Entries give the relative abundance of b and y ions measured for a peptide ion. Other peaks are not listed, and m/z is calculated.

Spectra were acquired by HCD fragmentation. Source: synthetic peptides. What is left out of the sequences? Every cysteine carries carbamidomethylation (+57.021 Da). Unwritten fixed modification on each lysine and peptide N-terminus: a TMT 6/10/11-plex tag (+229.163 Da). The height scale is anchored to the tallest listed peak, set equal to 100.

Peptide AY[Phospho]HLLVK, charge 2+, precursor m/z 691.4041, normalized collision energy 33
301.207	22.00 b1
376.276	100.00 y1
397.694	2.00 b4^2
419.789	1.00 y5^2
454.236	2.00 b5^2
475.344	43.99 y2
503.770	1.00 b6^2
541.304	8.00 y6^2
544.237	21.00 b2
588.428	38.99 y3
681.296	24.00 b3
701.512	21.00 y4
794.380	22.00 b4
838.571	11.00 y5
907.464	20.00 b5
1006.532	23.00 b6
1081.601	5.00 y6

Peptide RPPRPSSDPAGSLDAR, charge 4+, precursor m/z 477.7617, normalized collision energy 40
175.119	16.00 y1
193.639	5.00 b1^2
246.156	75.98 y2
307.526	2.00 b6^3
336.536	3.00 b7^3
361.183	13.00 y3
368.743	3.00 b4^2
374.879	100.00 b8^3
386.271	7.00 b1
407.230	8.00 b9^3
430.909	1.00 b10^3
460.785	1.00 b6^2
474.267	6.00 y4
504.301	6.00 b7^2
561.299	8.00 y5
561.815	47.00 b8^2
610.341	2.00 b9^2
618.321	28.00 y6
645.859	1.00 b10^2
674.370	3.00 b11^2
689.358	10.00 y7
786.410	12.00 y8

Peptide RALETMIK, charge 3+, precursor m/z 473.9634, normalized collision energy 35
193.639	6.00 b1^2
229.158	3.00 b2^2
245.184	3.00 y2^2
285.700	3.00 b3^2
310.704	2.00 y3^2
350.221	37.01 b4^2
376.276	100.00 y1
386.271	5.00 b1
400.745	21.00 b5^2
457.308	3.00 b2
466.265	29.00 b6^2
489.360	71.00 y2
522.807	12.00 b7^2
570.393	2.00 b3
620.400	26.00 y3
699.435	8.00 b4
721.448	18.99 y4
800.483	7.00 b5
850.491	4.00 y5
931.523	10.00 b6
1034.612	2.00 y7
1044.607	4.00 b7

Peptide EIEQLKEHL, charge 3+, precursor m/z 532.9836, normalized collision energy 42
132.102	3.00 y1
269.161	52.00 y2
359.213	66.99 b1
398.203	5.00 y3
434.776	2.00 y5^2
472.297	62.99 b2
563.327	2.00 y7^2
600.374	100.00 b6^2
601.339	81.98 b3
664.895	56.98 b7^2
729.398	52.00 b4
755.461	12.00 y4
842.482	17.00 b5
868.545	3.00 y5

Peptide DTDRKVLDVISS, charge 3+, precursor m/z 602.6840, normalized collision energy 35
106.050	13.33 y1
193.082	36.66 y2
345.197	20.00 b1
359.190	3.33 b4^2
537.819	3.33 b5^2
561.272	20.00 b3
587.353	6.67 b6^2
623.390	16.66 y9^2
701.409	100.00 b8^2
731.427	10.00 y11^2
750.943	43.33 b9^2
807.485	16.66 b10^2

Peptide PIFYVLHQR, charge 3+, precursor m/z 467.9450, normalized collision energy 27
175.119	9.00 y1
220.622	30.00 y3^2
277.164	31.01 y4^2
303.178	20.00 y2
326.698	17.00 y5^2
408.230	14.00 y6^2
440.236	96.00 y3
440.307	42.99 b2
481.764	3.00 y7^2
550.329	4.00 b7^2
553.320	100.00 y4
587.375	87.99 b3
614.358	3.00 b8^2
652.389	35.01 y5
750.439	72.02 b4
815.452	12.00 y6
849.507	35.01 b5
962.591	9.00 b6

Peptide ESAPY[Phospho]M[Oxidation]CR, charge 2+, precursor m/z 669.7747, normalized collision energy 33
175.119	35.01 y1
335.150	13.00 y2
359.213	60.01 b1
446.245	42.99 b2
517.282	100.00 b3
614.335	6.00 b4
822.267	34.01 y5
857.364	22.00 b5
893.305	14.00 y6
980.337	27.00 y7
1004.400	12.00 b6
1164.430	7.00 b7

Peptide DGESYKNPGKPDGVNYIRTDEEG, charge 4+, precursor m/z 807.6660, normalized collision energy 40
205.082	5.00 y2
345.197	97.02 b1
402.219	23.00 b2
531.261	66.99 b3
569.811	30.00 b6^2
588.668	28.00 b10^3
618.293	56.01 b4
626.832	58.98 b7^2
659.361	54.98 b12^3
678.368	11.00 b13^3
703.869	16.00 b9^2
706.300	12.00 y6
711.391	8.00 b14^3
749.406	20.00 b15^3
781.357	21.00 b5
803.760	5.00 b16^3
816.436	7.00 y18^3
819.384	10.00 y7
882.498	4.00 b10^2
911.463	17.00 y14^2
939.973	6.00 y15^2
961.822	4.00 y22^3
982.448	14.00 y8
988.500	18.99 y16^2
1045.521	5.00 y17^2
1096.491	21.00 y9
1138.615	4.00 b6
1195.559	9.00 y10
1252.580	100.00 y11
1367.607	4.00 y12
1464.660	33.01 y13

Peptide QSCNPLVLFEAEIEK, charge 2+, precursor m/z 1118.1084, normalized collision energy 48
358.229	73.00 b1
376.276	41.99 y1
445.261	30.00 b2
505.318	18.99 y2
605.291	32.01 b3
618.402	13.00 y3
719.334	100.00 b4
747.445	4.00 y4
816.387	24.00 b5
818.482	5.00 y5
929.471	21.00 b6
1028.540	7.00 b7
1141.624	2.00 b8

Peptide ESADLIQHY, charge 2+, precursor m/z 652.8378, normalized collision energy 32
319.140	43.99 y2
359.213	4.00 b1
446.245	3.00 b2
447.199	3.00 y3
517.282	5.00 b3
560.283	1.00 y4
562.301	6.00 b8^2
632.309	87.99 b4
673.367	3.00 y5
745.393	100.00 b5
858.477	66.02 b6
986.536	62.01 b7